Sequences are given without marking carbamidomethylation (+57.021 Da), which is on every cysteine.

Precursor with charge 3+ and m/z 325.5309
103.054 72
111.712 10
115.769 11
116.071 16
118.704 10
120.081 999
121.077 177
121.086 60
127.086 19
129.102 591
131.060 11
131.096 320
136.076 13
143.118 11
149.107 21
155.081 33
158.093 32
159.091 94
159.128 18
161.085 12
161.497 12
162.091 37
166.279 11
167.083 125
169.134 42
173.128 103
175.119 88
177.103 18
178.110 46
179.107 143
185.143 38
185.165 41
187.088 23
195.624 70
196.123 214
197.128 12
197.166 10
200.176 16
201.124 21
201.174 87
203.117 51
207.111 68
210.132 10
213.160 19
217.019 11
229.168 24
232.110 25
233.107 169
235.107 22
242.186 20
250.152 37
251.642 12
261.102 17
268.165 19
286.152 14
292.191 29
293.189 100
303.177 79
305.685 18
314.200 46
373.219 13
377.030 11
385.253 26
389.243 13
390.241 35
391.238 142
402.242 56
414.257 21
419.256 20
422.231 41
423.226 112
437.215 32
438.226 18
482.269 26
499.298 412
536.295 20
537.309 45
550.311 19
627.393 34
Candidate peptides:
#1 FSLKPVAGR: 0.99
Modified residues: none
Theoretical neutral mass: 973.5709 Da
Explained intensity: 36%
Order not fixed by the main ion series: A7-G8
Peak identities: 175.119 (y1), 303.177 (y3), 402.242 (y4), 499.298 (y5), 250.152 (y5++), 627.393 (y6), 314.200 (y6++), 414.257 (y8++), 235.107 (b2), 158.093 (y1-NH3), 286.152 (y3-NH3), 482.269 (y5-NH3), 305.685 (y6-NH3++), 207.111 (a2), 268.165 (int(PVA)), 120.081 (imm F), 121.086 (imm F 13C)

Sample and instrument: Sample source (organism): Physcomitrium patens. Sample conditions: material: protonema; treatment: high light; time: 1 h; mixed genotypes: wild type background (plastid roGFP2 sensor line) and gr1 knockout. The peptides come from proteins digested with trypsin. How were the spectra acquired? On Q Exactive, using HCD.